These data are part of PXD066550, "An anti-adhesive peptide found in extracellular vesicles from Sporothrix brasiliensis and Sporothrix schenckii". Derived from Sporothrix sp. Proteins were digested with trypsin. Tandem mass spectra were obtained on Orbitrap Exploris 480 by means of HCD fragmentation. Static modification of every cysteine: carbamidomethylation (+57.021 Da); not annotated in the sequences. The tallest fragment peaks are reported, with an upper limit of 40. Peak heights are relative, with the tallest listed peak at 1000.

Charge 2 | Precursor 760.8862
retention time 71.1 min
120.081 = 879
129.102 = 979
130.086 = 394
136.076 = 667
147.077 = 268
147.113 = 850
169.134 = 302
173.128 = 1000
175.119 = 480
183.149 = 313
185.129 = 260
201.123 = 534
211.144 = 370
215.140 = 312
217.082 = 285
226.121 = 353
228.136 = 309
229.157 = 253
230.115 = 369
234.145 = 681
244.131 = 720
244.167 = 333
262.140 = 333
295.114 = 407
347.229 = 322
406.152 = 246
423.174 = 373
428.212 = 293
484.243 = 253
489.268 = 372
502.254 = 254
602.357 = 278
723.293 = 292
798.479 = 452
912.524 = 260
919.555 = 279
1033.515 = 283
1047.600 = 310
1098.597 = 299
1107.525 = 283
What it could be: {"[Carbamyl]-NHQWNPVINLDK": "strong, 85%"}
Modified residues: carbamylation on the N-terminus | Precursor error: +3.1 ppm | Explained intensity: 38% | Bonds covered: 8 of 11 | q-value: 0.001 | Protein match: 60S ribosomal protein L28 (RPL28, A0ABP0B2Z8) | Residues: 66-77 | Observed mass: 1519.758 Da
Annotation: 129.102 y1-18; 130.086 y1-17; 147.113 y1; 244.131 y2-18; 262.140 y2; 295.114 b2; 406.152 b3-17; 423.174 b3; 489.268 y4; 602.357 y5; 723.293 b5; 798.479 y7; 912.524 y8; 1098.597 y9